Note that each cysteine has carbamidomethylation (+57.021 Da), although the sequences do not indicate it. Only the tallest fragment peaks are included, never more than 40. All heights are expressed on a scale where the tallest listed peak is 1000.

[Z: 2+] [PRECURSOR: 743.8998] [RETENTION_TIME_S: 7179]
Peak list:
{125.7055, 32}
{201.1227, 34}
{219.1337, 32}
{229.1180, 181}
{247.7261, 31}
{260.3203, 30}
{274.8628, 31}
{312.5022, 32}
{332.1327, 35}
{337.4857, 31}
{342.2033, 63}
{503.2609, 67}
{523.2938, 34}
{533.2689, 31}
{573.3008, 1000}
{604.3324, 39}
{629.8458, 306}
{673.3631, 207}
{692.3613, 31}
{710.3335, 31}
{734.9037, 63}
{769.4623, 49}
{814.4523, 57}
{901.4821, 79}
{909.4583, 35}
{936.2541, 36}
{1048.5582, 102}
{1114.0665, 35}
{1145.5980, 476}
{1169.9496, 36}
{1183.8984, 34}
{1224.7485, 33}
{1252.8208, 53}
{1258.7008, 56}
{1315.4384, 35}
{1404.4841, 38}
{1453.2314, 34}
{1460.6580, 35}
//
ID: IDLPFK[+100.0160]AVQEAR (0.99)
Formula: C67H107N17O21 | Error: +1.5 ppm | Explained intensity: 74% | Source protein: Alanine aminotransferase, mitochondrial (ALT1, P52893) | Organism: Saccharomyces cerevisiae | Precursor neutral mass: 1485.785 Da
Marked peaks: 503.2609 y(4); 673.3631 y(6); 901.4821 y(7); 1048.5582 y(8); 1145.5980 y(9); 573.3008 y(9)(2+); 1258.7008 y(10); 629.8458 y(10)(2+); 229.1180 b(2); 342.2033 b(3); 201.1227 a(2); 734.9037 parent-H2O(2+)

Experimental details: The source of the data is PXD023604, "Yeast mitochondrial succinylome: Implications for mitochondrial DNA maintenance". Sample source (organism): Saccharomyces cerevisiae. Recorded for this sample: material: mitochondria (mitoplasts); genotype: wild type; extract: anti-succinyllysine enrichment. Digested with trypsin. Spectra were acquired by HCD fragmentation; the instrument was LTQ Orbitrap Elite.